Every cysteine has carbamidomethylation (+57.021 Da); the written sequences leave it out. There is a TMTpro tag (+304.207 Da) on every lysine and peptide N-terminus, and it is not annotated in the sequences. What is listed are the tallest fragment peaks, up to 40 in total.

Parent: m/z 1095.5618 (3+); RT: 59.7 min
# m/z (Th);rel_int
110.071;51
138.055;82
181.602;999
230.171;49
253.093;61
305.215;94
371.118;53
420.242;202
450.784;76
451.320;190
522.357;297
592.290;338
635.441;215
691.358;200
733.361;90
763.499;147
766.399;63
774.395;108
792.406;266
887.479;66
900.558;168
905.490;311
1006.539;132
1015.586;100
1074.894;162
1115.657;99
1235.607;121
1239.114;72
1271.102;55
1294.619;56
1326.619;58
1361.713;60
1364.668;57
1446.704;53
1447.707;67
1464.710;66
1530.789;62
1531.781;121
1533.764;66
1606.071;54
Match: DGDVTITNDGATILSMM(+15.99)DVDHQIAK, probability 0.55; or DGDVTITNDGATILSM(+15.99)MDVDHQIAK, probability 0.45
Source protein: T-complex protein 1 subunit epsilon (Cct5, P80316)
Position in protein: 65-89
Neutral mass: 3283.664 Da
Peaks accounted for, taking the likeliest candidate: 110.071 immonium H, 253.093 int. DH, 305.215 whole tag, 420.242 b1, 450.784 y5^2, 451.320 y1, 522.357 y2, 592.290 b3, 635.441 y3, 691.358 b4, 763.499 y4, 774.395 b5-H2O, 792.406 b5, 887.479 b6-H2O, 900.558 y5, 905.490 b6, 1006.539 b7, 1015.586 y6, 1235.607 b9, 1446.704 b12-H2O, 1447.707 b12-H2O iso1, 1464.710 b12, 1530.789 y11-CH4SO

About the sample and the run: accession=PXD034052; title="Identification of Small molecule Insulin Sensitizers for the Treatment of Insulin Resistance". Material from Mus musculus was analysed. Cleavage enzyme: trypsin. Which instrument and fragmentation? Orbitrap Eclipse and HCD.